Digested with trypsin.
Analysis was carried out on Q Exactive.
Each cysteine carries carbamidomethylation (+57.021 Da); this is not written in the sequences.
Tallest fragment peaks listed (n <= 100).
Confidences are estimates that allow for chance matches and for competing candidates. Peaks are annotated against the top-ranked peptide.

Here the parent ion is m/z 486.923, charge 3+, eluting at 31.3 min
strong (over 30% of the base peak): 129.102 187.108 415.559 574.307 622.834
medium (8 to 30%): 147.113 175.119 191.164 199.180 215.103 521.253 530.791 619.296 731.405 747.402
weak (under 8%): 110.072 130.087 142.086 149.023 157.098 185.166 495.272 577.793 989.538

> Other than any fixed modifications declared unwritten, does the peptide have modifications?
The answer is no.

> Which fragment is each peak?
175.119 (y1+); 747.402 (y6+); 989.538 (y9+); 495.272 (y9++); 530.791 (y10++); 574.307 (y11++); 622.834 (y12++); 415.559 (y12+++); 215.103 (b2+); 187.108 (a2+)

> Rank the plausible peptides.
DVPSAGGKKDISER, firm